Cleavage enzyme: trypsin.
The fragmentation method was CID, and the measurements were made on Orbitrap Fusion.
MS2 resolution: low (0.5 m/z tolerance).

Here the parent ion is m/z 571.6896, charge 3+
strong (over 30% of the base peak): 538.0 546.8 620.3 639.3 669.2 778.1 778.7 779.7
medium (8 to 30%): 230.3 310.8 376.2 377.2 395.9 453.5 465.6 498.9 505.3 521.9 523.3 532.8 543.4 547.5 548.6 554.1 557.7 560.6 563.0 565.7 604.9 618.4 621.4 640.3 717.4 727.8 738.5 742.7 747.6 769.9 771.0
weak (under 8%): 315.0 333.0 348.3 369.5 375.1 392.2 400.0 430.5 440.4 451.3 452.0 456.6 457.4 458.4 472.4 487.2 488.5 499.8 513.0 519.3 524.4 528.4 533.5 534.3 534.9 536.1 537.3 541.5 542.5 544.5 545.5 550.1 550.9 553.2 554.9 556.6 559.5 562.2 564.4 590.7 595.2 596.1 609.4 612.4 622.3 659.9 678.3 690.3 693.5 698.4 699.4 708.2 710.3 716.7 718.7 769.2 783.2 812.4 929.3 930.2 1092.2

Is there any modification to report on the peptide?
Yes, report a TMT 6/10/11-plex tag on the N-terminus, a TMT 6/10/11-plex tag on K4 and a TMT 6/10/11-plex tag on K8.

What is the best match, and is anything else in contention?
[+229.1629]-FFDK[+229.1629]VIEK[+229.1629] (confident, 99%)

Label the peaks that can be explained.
y1 376.2, b4(2+) 498.9, y2 505.3, y5(2+) 538.0, precursor-H2O(3+) 565.7, b6(2+) 604.9, y3 618.4, b3 639.3, b3 13C 640.3, y7(2+) or b7(2+) 669.2, y4 717.4

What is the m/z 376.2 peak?
m/z 376.2 is labelled y1, which refers to the last residue (K), charge 1+.